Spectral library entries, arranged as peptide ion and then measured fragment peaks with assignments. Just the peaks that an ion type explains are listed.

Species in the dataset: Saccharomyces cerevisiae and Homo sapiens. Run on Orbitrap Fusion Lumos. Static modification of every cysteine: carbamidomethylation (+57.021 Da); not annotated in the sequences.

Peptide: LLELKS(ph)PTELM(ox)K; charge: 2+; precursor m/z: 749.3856
129.103 / 100 y1-H2O+;
130.086 / 12 y1-NH3+;
147.113 / 31 y1+;
199.181 / 75 a2+;
203.103 / 13 internal TE-CO;
215.139 / 8 internal LE-CO;
227.176 / 64 b2+;
230.150 / 13 y2-CH4SO+;
231.098 / 17 internal TE;
242.187 / 17 internal LK;
243.135 / 17 internal LE;
294.149 / 29 y2+;
343.235 / 11 y3-CH4SO+;
356.219 / 75 b3+;
407.233 / 13 y3+;
469.304 / 19 b4+;
571.786 / 9 y9++;
627.298 / 9 y10-H2O++;
666.421 / 16 b6-H3PO4+;
670.379 / 24 y6-CH4SO+;
700.394 / 49 parent-H3PO4++;
717.385 / 30 parent-CH4SO++;
734.377 / 47 y6+;
803.399 / 38 y7-H3PO4+;
837.376 / 9 y7-CH4SO+;
901.377 / 12 y7+;
931.493 / 19 y8-H3PO4+;
965.473 / 9 y8-CH4SO+;
993.561 / 9 b9-H3PO4+;
1029.473 / 9 y8+;
1044.577 / 10 y9-H3PO4+;
1106.649 / 8 b10-H3PO4+;
1142.558 / 8 y9+;
1173.617 / 10 y10-H3PO4+
Match confidence: confident

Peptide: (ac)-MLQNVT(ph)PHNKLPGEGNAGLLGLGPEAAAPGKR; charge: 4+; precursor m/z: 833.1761
171.113 / 20 internal GL;
175.119 / 23 y1+;
199.108 / 22 internal PE-CO;
226.119 / 12 internal APG;
227.103 / 27 internal PE;
242.151 / 29 internal LQ;
284.125 / 17 internal PGE;
287.143 / 14 b2+;
356.194 / 14 internal LQN;
415.200 / 12 b3+;
448.752 / 38 y9++;
457.289 / 55 y4+;
477.262 / 34 y10++;
528.328 / 28 y5+;
529.246 / 23 b4+;
599.365 / 46 y6+;
628.312 / 12 b5+;
670.401 / 51 y7+;
799.444 / 22 y8+;
896.497 / 89 y9+;
953.519 / 100 y10+;
966.522 / 60 y21++;
990.954 / 12 b18++;
991.455 / 19 b18++ iso1;
998.514 / 13 b19-H3PO4++;
1066.596 / 16 y11+;
1123.625 / 64 y12+;
1132.554 / 11 b21++;
1236.707 / 17 y13+;
1267.565 / 17 b10-H2O+;
1380.659 / 11 b11-H2O+
Match confidence: confident

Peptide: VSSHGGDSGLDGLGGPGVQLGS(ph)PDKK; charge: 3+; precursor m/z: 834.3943
212.103 / 12 internal GGP;
269.125 / 11 internal GGPG;
275.209 / 40 y2+;
341.182 / 15 internal PDK;
382.210 / 11 internal PGVQ;
383.205 / 9 a4+;
411.201 / 12 b4+;
468.222 / 12 b5+;
487.289 / 34 y4+;
506.721 / 15 b11++;
535.234 / 16 b12++;
554.315 / 55 y11-H3PO4++;
556.312 / 10 y5-H3PO4+;
582.826 / 24 y12-H3PO4++;
603.303 / 20 y11++;
611.336 / 27 y13-H3PO4++;
613.333 / 46 y6-H3PO4+;
640.271 / 18 b7+;
711.308 / 18 y6+;
726.414 / 33 y7-H3PO4+;
784.324 / 36 b9+;
801.735 / 29 parent-H3PO4+++;
824.394 / 15 y7+;
854.475 / 21 y8-H3PO4+;
869.412 / 11 a10+;
897.412 / 16 b10+;
934.448 / 11 y8-H2O+;
935.429 / 29 y8-NH3+;
1010.565 / 19 y10-H3PO4+;
1012.437 / 50 b11+;
1069.458 / 100 b12+;
1107.618 / 45 y11-H3PO4+;
1154.545 / 14 a13+;
1164.643 / 18 y12-H3PO4+;
1182.539 / 36 b13+;
1205.598 / 18 y11+;
1221.660 / 57 y13-H3PO4+;
1239.561 / 31 b14+;
1296.584 / 61 b15+;
1319.637 / 29 y13+;
1450.648 / 10 b17+;
1549.722 / 9 b18+
Match confidence: confident

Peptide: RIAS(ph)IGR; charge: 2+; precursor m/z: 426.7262
112.087 / 3 imm. R-NH3;
158.093 / 3 y1-NH3+;
175.119 / 13 y1+;
253.167 / 4 b2-NH3+;
270.193 / 2 b2+;
377.739 / 100 parent-H3PO4++;
417.724 / 1 parent-H2O++;
485.284 / 8 y5-H3PO4+;
580.358 / 5 b6-H3PO4+;
598.370 / 3 y6-H3PO4+
Match confidence: confident

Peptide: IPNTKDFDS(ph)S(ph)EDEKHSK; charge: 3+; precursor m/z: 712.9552
183.150 / 46 a2+;
211.145 / 32 b2+;
234.145 / 90 y2+;
314.676 / 26 y5++;
353.194 / 28 y3-H2O+;
371.205 / 100 y3+;
499.300 / 37 y4+;
628.344 / 48 y5+;
675.264 / 46 y16+++;
680.305 / 42 parent-H3PO4+++;
680.638 / 59 parent-H3PO4+++ iso1;
743.371 / 39 y6+;
931.453 / 38 b8+;
963.403 / 60 y16-H3PO4++
Match confidence: probable